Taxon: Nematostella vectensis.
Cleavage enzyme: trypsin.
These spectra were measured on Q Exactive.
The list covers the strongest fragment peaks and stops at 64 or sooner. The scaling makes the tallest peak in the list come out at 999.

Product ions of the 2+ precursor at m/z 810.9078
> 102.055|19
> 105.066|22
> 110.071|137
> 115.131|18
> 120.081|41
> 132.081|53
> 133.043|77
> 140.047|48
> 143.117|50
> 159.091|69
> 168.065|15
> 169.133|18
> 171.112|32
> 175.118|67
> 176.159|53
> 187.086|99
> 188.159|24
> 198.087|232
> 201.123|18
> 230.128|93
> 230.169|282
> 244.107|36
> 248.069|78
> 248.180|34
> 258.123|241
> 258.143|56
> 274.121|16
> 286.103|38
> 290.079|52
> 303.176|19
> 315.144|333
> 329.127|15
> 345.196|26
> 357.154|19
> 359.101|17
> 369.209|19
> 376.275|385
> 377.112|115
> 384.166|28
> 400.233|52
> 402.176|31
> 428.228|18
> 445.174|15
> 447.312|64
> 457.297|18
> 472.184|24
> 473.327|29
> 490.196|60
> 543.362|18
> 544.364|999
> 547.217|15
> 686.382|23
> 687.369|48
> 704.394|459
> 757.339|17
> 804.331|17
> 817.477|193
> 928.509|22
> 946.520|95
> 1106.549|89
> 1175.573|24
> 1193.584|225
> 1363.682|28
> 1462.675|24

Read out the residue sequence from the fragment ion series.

The precursor at m/z 810.9078 with charge 2+ has a neutral mass of 1619.801 Da.

y ladder from the C-terminus, baseline water + proton = 19.018:
y1 376.275: +357.257 = K(+229.16)
y2 447.312: +71.037 = A
y3 544.364: +97.052 = P
y4 704.394: +160.030 = C(+57.02)
y5 817.477: +113.083 = L/I
y6 946.520: +129.043 = E
y7 1106.549: +160.029 = C(+57.02)
y8 1193.584: +87.035 = S
y10 1363.682: +170.098 = a gap, perhaps A + V, or G + L/I
Taking the last y ion from MH+ leaves 257.13 = a gap, perhaps A + W

b series (read from the N-terminus; start 1.007, a proton):
b2 258.123: +257.116 = a gap, perhaps A + W, or E + Q
b3 315.144: +57.021 = G
b4 428.228: +113.084 = L/I
b? 804.331: +376.103 = unidentified residues

So far the sequence reads [257.116]GLSC(+57.02)ELC(+57.02)PAK(+229.16), with masses in place of the unread parts. L is written for L/I.

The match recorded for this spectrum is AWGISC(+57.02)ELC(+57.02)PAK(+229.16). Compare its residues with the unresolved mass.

257.116: AW, 257.116 by calculation
The peptide's calculated mass is 1619.800 Da.

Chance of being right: 99%
Interpreted peaks: 102.055 = imm E, 133.043 = imm C(cam), 143.117 = int GI-CO, 159.091 = imm W, 171.112 = int GI, 201.123 = int IS, 230.128 = a2, 230.169 = cleaved tag, 244.107 = int WG, 248.069 = int SC(+57.02), 258.123 = b2, 258.143 = int GIS, 274.121 = int LC(+57.02), 290.079 = int C(+57.02)E, 315.144 = b3, 329.127 = int C(+57.02)PA, 359.101 = int SC(+57.02)E-H2O, 376.275 = y1, 377.112 = int SC(+57.02)E, 400.233 = a4, 428.228 = b4, 447.312 = y2, 490.196 = int ISC(+57.02)E, 544.364 = y3, 686.382 = y4-H2O, 687.369 = y4-NH3, 704.394 = y4, 804.331 = b7, 817.477 = y5, 928.509 = y6-H2O, 946.520 = y6, 1106.549 = y7, 1175.573 = y8-H2O, 1193.584 = y8, 1363.682 = y10